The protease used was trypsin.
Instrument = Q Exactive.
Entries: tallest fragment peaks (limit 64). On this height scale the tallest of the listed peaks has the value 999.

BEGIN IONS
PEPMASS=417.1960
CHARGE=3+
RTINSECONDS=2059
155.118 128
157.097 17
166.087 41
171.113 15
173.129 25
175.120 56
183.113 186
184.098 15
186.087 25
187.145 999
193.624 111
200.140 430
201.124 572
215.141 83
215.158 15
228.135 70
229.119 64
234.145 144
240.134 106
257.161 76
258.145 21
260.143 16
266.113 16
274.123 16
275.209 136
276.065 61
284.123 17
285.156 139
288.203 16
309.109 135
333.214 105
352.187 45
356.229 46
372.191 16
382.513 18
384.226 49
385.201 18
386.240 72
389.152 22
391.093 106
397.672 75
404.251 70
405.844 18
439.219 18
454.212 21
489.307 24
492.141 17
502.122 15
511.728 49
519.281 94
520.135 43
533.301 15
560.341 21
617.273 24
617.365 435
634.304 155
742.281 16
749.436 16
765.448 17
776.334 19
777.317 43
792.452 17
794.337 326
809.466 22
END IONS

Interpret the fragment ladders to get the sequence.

Given a precursor m/z of 417.1960 and a charge of 3+, the neutral mass equals 1248.566 Da.

Starting from water plus a proton (19.018), the y series reads from the C-terminus:
y2 275.209: +256.191 = a gap consistent with K + K
y3 404.251: +129.042 = E
y4 519.281: +115.030 = D
y5 634.304: +115.023 = D
y6 794.337: +160.033 = C(+57.02)
Spacing between the final y ion and MH+: 455.24 = an unread stretch

So far the sequence reads [455.24 Da]C[Carbamidomethyl]DDE[256.191 Da], with masses in place of the unread parts.

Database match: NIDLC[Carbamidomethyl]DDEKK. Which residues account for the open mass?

Gap 455.24 -> NIDL (455.238)
Gap 256.191 -> KK (256.190)
Total: 1248.566 Da calculated, 1248.566 Da from the precursor.

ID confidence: 90%
Competing matches: NLDLC[Carbamidomethyl]DDEKK [5%]
Peak annotations under the best match: a2 (200.140), y6 (794.337), y5 (634.304), y2 (275.209), y3-H2O^2+ (193.624), internal C[Carbamidomethyl]DD (391.093), y4 (519.281), y6^2+ (397.672), y3-H2O (386.240), b2 (228.135), y3 (404.251), y8^2+ (511.728), y6-NH3 (777.317), internal C[Carbamidomethyl]DDE (520.135), y5-NH3 (617.273), internal DLC[Carbamidomethyl] (389.152), y7^2+ (454.212), y6-H2O (776.334), b4-NH3 (439.219), y4^2+ (260.143)
Another precursor seems to contribute: TIGAGVVSK, 2+, precursor 416.25. Ions: b2 (215.141), y2 (234.145), y3 (333.214), y5 (489.307), y6 (560.341), y7 (617.365)